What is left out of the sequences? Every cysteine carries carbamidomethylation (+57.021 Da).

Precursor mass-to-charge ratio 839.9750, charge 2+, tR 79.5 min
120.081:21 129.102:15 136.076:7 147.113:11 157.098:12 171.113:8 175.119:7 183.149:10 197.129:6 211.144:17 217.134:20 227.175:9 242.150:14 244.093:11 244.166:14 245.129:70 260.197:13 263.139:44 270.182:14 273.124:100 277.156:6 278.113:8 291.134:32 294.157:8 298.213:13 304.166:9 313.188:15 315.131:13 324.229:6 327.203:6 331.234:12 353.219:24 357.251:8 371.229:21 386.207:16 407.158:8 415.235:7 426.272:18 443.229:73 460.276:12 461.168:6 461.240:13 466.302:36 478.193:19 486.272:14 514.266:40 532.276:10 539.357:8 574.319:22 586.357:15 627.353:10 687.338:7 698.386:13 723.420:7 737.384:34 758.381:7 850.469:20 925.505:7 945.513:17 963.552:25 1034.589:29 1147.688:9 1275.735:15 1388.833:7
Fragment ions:
- b2-H2O, 273.12
- b4-H2O, 443.23
- a2, 263.14
- b5-H2O, 514.27
- y6, 737.38
- b2, 291.13
- y9, 1034.59
- y8, 963.55
- y5, 574.32
- F immonium, 120.08
- y7, 850.47
- int(YNEA), 478.19
- b3-H2O, 386.21
- y1-H2O, 129.10
- int(GALA), 313.19
- y12, 1275.74
- int(LGA), 242.15
- y2, 260.20
- b7-H2O, 698.39
- b4, 461.24
- int(LAL), 298.21
- int(NEA), 315.13
- y3, 331.23
- y4, 460.28
- y1, 147.11
- int(NE), 244.09
- b5, 532.28
- b6-H2O, 627.35
- int(LI), 227.18
- int(LG), 171.11
- int(YN), 278.11
- int(YNE), 407.16
- Y immonium, 136.08
- int(IY), 277.16
Candidate: [Acetyl]-TFLGALALIYNEALK - high, 99%
Modifications: acetylation on the N-terminus
Chemical formula: C80H127N17O22
Calculated monoisotopic mass: 1677.9342 Da
Taxon: Homo sapiens
Observed mass: 1677.935 Da

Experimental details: This sample is of Homo sapiens origin. The sample: clinical group: histologically normal; time: adult; material: monocytes; extract: basic reversed-phase peptide fractionation; method: basic reversed-phase fractionation, LTQ Orbitrap Elite; fraction: 07. Ion dissociation was performed by HCD.